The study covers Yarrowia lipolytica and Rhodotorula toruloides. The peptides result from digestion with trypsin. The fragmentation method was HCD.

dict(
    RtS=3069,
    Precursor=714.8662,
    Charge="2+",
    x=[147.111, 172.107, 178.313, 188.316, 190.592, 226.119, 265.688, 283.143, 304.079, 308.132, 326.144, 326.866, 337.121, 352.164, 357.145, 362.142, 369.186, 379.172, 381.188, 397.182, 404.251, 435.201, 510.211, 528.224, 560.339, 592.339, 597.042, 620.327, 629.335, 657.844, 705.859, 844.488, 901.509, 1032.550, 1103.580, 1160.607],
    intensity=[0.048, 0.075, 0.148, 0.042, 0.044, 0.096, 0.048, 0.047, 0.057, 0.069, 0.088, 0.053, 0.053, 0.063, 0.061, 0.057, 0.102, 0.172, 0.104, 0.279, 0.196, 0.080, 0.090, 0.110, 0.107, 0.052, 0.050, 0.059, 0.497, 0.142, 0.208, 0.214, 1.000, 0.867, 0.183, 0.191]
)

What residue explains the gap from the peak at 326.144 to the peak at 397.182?
Observed 71.038, residue mass 71.037, matched to alanine (A).

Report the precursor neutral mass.
1427.718 Da [(m/z − 1.00728) × 2].

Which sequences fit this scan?
GGGPGAMGGNLGVSGLK - confident, 99%

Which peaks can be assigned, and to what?
m/z 147.111: y1
m/z 226.119: int PGA
m/z 308.132: b5-H2O
m/z 326.144: b5
m/z 369.186: a6
m/z 379.172: b6-H2O
m/z 397.182: b6
m/z 404.251: y4
m/z 510.211: b7-H2O
m/z 528.224: b7
m/z 560.339: y6
m/z 620.327: y14-H2O²⁺
m/z 629.335: y14²⁺
m/z 657.844: y15²⁺
m/z 705.859: prec-H2O²⁺
m/z 844.488: y9
m/z 901.509: y10
m/z 1032.550: y11
m/z 1103.580: y12
m/z 1160.607: y13